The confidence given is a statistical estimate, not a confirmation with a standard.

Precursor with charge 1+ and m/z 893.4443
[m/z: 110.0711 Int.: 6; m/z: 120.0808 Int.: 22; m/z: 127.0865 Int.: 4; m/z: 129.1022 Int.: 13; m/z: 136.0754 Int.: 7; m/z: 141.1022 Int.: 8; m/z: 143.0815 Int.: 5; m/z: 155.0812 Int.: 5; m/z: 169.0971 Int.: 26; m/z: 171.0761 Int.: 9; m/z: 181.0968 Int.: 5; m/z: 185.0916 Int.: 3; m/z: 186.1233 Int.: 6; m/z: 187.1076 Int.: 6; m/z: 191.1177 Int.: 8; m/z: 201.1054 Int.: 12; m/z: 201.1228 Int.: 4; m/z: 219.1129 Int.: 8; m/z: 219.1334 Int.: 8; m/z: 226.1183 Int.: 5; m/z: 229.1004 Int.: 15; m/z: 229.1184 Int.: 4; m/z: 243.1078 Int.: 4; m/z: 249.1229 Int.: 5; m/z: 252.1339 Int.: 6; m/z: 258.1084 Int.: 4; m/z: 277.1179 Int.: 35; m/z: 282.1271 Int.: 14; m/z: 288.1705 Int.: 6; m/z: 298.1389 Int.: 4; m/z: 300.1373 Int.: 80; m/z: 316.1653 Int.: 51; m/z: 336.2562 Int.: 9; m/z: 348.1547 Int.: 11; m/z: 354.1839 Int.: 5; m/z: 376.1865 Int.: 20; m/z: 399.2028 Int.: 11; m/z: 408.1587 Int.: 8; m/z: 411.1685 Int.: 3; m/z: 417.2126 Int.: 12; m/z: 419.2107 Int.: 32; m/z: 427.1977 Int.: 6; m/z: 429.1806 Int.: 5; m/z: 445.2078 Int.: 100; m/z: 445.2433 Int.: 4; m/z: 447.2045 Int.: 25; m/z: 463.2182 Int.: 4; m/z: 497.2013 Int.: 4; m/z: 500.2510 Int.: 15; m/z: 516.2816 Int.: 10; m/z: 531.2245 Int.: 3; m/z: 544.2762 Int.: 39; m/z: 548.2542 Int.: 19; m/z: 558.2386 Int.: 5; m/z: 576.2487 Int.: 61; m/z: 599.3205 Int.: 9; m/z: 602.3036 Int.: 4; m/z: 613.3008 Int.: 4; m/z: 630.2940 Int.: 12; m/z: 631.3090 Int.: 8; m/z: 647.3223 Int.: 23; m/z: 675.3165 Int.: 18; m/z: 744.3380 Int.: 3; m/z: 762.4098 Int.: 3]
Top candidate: MPAFEVSL, probability 99%
Formula: C41H64N8O12S; Calculated monoisotopic mass: 892.4364 Da; Matched intensity: 63%; Bond coverage: 6 of 7; Source protein: Apolipoprotein B-100 (APOB, P04114); Species: Homo sapiens; Stretches of unproven order: S7-L8
Ion assignments: 120.0808 [Imm-F], 201.1054 [a2+], 201.1228 [y2-H2O+], 219.1334 [y2+], 229.1004 [b2+], 300.1373 [b3+], 316.1653 [internal PAF], 348.1547 [internal AFE], 376.1865 [internal FEV], 419.2107 [a4+], 445.2078 [internal PAFE], 447.2045 [b4+], 463.2182 [internal FEVS], 544.2762 [internal PAFEV], 548.2542 [a5+], 558.2386 [b5-H2O+], 576.2487 [b5+], 631.3090 [internal PAFEVS], 647.3223 [a6+], 675.3165 [b6+], 744.3380 [b7-H2O+], 762.4098 [y7+]

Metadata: Biological source: Homo sapiens. The peptides went into the measurement without being digested by a protease. Acquisition: HCD on Orbitrap Fusion Lumos.